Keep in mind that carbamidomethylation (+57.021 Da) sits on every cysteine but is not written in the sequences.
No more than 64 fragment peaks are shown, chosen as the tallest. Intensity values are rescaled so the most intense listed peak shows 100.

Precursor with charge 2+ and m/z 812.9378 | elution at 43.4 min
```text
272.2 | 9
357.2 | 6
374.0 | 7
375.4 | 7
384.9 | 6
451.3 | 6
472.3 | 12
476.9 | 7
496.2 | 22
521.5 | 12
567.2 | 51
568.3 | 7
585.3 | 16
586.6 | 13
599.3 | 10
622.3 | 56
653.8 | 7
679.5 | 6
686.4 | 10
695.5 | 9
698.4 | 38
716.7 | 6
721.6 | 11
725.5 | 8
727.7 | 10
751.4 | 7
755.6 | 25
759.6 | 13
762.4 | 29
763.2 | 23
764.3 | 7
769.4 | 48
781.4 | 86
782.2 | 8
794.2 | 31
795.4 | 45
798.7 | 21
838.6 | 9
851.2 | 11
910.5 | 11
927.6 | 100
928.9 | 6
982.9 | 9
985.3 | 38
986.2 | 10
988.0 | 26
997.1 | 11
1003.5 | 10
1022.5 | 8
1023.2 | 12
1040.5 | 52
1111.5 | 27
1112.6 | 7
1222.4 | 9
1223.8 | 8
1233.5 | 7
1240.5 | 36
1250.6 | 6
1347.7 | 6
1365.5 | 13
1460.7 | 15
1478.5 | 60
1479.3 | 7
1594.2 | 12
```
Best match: ISLAEALTGFTM(ox)NIK
Certainty: confident, 99%
Modifications: oxidation on M12
Elemental formula: C72H121N17O23S
Theoretical neutral mass: 1623.8542 Da
Precursor mass error: +4.2 ppm
Species: Trypanosoma brucei
Order taken from the database: I1-A4, T8-G9, T11-M12, I14-K15
Peaks accounted for: 374.0 = y3 | 496.2 = b5-H2O | 567.2 = b6-H2O | 568.3 = b6-H2O iso1 | 585.3 = b6 | 622.3 = y5 | 698.4 = b7 | 751.4 = y6-H2O | 769.4 = y6 | 781.4 = b8-H2O | 782.2 = b8-H2O iso1 | 910.5 = y8-NH3 | 927.6 = y8 | 1003.5 = b10 | 1022.5 = y9-H2O | 1040.5 = y9 | 1111.5 = y10 | 1112.6 = y10 iso1 | 1233.5 = b12-H2O | 1240.5 = y11 | 1347.7 = b13-H2O | 1365.5 = b13 | 1460.7 = b14-H2O

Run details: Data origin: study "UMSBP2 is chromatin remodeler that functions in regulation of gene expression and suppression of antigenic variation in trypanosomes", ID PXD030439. Organism of origin: Trypanosoma brucei. Enzyme: trypsin. Instrument and fragmentation method: LTQ Orbitrap, CID. Fragment m/z values are accurate only to about 0.5.